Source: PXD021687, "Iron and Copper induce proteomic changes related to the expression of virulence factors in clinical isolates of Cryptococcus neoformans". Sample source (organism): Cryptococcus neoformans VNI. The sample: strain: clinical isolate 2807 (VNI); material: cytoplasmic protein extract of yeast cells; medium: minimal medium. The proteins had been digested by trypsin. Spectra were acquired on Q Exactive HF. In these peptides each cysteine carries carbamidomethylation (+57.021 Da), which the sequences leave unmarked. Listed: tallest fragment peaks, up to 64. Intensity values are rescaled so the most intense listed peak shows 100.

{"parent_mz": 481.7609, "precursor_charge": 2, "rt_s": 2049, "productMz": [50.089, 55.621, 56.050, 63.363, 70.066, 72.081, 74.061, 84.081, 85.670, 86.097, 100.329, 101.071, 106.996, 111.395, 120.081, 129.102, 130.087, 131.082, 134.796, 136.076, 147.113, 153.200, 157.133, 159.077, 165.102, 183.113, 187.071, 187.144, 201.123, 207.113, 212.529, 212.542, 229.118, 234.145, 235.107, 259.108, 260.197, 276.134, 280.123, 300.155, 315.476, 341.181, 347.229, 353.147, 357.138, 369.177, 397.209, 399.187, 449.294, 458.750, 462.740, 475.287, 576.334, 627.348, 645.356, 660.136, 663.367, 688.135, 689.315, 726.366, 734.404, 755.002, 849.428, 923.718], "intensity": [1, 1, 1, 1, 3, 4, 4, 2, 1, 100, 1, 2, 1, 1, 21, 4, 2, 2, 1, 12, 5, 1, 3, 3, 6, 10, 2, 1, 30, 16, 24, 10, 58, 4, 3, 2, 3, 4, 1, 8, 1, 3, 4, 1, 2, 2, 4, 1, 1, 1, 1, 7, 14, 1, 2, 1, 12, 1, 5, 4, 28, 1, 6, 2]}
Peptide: LDASTGASLK - 99%
Chemical formula: C40H71N11O16 | Theoretical neutral mass: 961.5080 Da | Error: -0.8 ppm | Cleavages seen: 8 of 9 | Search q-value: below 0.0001 | Observed mass: 961.507 Da | Residues whose order the peaks leave open: G6-A7
Ions assigned: 74.061 is imm(T) | 84.081 is imm(K-NH3) | 86.097 is imm(L/I) | 129.102 is y1-H2O | 130.087 is y1-NH3 | 131.082 is AS-CO internal | 147.113 is y1 | 159.077 is AS internal | 187.071 is DA internal | 201.123 is a2 | 229.118 is b2 | 260.197 is y2 | 300.155 is b3 | 347.229 is y3 | 369.177 is b4-H2O | 475.287 is y5 | 576.334 is y6 | 645.356 is y7-H2O | 663.367 is y7 | 734.404 is y8 | 849.428 is y9